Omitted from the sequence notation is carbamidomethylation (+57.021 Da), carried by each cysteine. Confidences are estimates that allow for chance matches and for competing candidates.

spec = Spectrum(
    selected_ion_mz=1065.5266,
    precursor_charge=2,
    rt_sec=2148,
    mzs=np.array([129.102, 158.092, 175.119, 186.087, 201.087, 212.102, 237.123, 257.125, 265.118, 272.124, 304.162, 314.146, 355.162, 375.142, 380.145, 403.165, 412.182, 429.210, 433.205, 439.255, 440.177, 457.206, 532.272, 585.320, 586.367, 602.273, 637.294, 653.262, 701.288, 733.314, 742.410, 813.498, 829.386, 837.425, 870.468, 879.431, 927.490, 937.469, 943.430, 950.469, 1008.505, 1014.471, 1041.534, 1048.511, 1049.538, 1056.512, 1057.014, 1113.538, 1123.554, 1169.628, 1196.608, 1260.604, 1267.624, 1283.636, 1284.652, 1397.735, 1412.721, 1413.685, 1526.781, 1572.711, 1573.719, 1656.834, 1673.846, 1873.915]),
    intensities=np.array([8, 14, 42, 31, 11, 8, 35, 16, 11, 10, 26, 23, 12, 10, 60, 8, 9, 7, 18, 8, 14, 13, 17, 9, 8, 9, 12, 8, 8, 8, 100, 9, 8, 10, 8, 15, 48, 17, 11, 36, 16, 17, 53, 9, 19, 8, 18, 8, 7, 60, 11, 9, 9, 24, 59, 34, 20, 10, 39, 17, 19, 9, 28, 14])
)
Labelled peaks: y(1) = 175.119, y(2) = 304.162, y(3) = 433.205, y(4) = 532.272, y(6) = 742.410, y(7) = 870.468, y(8) = 927.490, y(9) = 1041.534, y(10) = 1169.628, y(10)++ = 585.320, y(11) = 1284.652, y(12) = 1397.735, y(13) = 1526.781, y(14) = 1673.846, y(14)++ = 837.425, y(16) = 1873.915, y(16)++ = 937.469, y(18)++ = 1008.505, b(2) = 186.087, b(3) = 257.125, b(4) = 314.146, b(5) = 457.206, b(7) = 733.314, y(11)-NH3 = 1267.624, y(14)-NH3 = 1656.834, b(5)-NH3 = 440.177, a(2) = 158.092, a(5) = 429.210, precursor-H2O++ = 1056.512, precursor-NH3++ = 1057.014, internal GE[+14.0157] = 201.087, internal AGE[+14.0157] = 272.124, internal PIVE = 439.255
Top hit: NAAGE[+14.0157]FELDKNGQPIVEER (90%)
Chemical formula: C91H144N26O33; Calculated monoisotopic mass: 2129.0389 Da; Mass error: -0.1 ppm; Share of listed intensity explained: 64%; Bonds covered: 17 of 18; Precursor neutral mass: 2129.039 Da; Order taken from the database: P14-I15

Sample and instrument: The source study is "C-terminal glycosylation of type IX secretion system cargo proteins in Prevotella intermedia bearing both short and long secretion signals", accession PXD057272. Organism: Prevotella intermedia ATCC 25611 = DSM 20706. Sample conditions: strain: ATCC 25611; medium: brain-heart infusion and tryptic soy broth with hemin, vitamin K and cysteine; time: 24 h growth. The digest was prepared with trypsin. Data acquired on Orbitrap Fusion Lumos.